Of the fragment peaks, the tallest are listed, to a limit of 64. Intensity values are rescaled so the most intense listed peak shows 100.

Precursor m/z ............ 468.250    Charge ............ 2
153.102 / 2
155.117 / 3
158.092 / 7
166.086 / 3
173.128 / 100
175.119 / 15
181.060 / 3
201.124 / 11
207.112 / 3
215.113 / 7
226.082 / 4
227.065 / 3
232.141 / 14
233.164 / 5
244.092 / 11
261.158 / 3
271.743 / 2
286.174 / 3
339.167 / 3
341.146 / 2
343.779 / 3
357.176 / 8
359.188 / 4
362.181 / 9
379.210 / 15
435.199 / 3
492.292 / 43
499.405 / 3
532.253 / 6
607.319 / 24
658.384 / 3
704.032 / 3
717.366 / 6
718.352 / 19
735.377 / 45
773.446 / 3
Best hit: TVQDLFGR (99%)
PTMs: none
Monoisotopic mass: 934.4872 Da
Intensity explained: 86%
Bonds covered: 6 of 7
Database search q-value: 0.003
Protein's organism: Homo sapiens
Measured neutral mass: 934.485 Da
Stretches of unproven order: T1-V2
Annotation:
153.102 / 2 "?"
155.117 / 3 "?"
158.092 / 7 "y1-NH3"
166.086 / 3 "?"
173.128 / 100 "a2"
175.119 / 15 "y1"
181.060 / 3 "?"
201.124 / 11 "b2"
207.112 / 3 "?"
215.113 / 7 "y2-NH3"
226.082 / 4 "?"
227.065 / 3 "?"
232.141 / 14 "y2"
233.164 / 5 "internal LF-CO"
244.092 / 11 "internal QD"
261.158 / 3 "internal LF"
271.743 / 2 "?"
286.174 / 3 "?"
339.167 / 3 "?"
341.146 / 2 "?"
343.779 / 3 "?"
357.176 / 8 "internal QDL"
359.188 / 4 "y6-H2O²⁺"
362.181 / 9 "y3-NH3"
379.210 / 15 "y3"
435.199 / 3 "?"
492.292 / 43 "y4"
499.405 / 3 "?"
532.253 / 6 "?"
607.319 / 24 "y5"
658.384 / 3 "?"
704.032 / 3 "?"
717.366 / 6 "y6-H2O"
718.352 / 19 "y6-NH3"
735.377 / 45 "y6"
773.446 / 3 "?"

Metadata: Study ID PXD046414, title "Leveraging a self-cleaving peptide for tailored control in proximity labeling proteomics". Taxon: Homo sapiens. Recorded for this sample: material: cells; extract: streptavidin pull-down of biotinylated proteins. The sample was digested using trypsin. The measurements were made on Q Exactive HF. Fragment peaks have been charge-reduced to 1+ wherever their charge could be determined.